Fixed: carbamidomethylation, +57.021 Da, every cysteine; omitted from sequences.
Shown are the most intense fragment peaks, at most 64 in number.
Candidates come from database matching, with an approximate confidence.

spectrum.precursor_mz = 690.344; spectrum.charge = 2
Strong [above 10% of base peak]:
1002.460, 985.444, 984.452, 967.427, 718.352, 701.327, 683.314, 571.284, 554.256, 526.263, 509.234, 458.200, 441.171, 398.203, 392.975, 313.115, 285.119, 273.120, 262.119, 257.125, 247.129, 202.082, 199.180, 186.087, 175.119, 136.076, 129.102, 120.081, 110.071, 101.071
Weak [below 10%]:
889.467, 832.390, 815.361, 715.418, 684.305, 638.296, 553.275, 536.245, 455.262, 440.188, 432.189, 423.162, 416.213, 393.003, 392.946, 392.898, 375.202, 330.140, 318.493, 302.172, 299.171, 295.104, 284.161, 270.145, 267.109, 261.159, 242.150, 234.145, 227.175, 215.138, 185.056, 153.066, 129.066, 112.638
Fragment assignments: [(247.13, "y(2)"), (202.08, "b(2)"), (120.08, "imm(F)"), (554.26, "b(6)-NH3"), (571.28, "b(6)"), (199.18, "int. LI-CO"), (701.33, "b(7)-NH3"), (273.12, "b(3)"), (257.13, "int. AGQ"), (313.12, "b(4)-NH3"), (458.20, "b(5)"), (186.09, "int. NA"), (262.12, "int. FN"), (101.07, "imm(Q)"), (441.17, "b(5)-NH3"), (1002.46, "b(10)-H2O"), (718.35, "b(7)"), (330.14, "b(4)"), (375.20, "int. LFN"), (227.18, "int. LI"), (553.28, "b(6)-H2O"), (416.21, "int. NSTL"), (815.36, "b(8)-NH3"), (832.39, "b(8)"), (440.19, "b(5)-H2O"), (242.15, "int. QL"), (284.16, "int. STL-H2O"), (299.17, "int. GQL"), (215.14, "int. TL"), (261.16, "int. LF"), (302.17, "int. STL"), (185.06, "b(2)-NH3"), (129.07, "int. AG")]
Candidate peptides:
1. SNAGQLFNSTLID (99%)
Molecular formula: C59H94N16O22 | Share of listed intensity explained: 67% | Bonds covered: 8 of 12 | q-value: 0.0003 | Protein: Ribulose-phosphate 3-epimerase (G4VE51) | Protein positions: 219-231 | Species: Schistosoma mansoni

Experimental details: Sampled organism(s): Schistosoma mansoni. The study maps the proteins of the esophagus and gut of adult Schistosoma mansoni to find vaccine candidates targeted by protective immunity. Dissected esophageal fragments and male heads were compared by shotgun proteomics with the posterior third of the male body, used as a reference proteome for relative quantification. Experimental condition: material: esophageal fragment; time: adult, 45 days after mouse infection. The protein sample was treated with trypsin for digestion.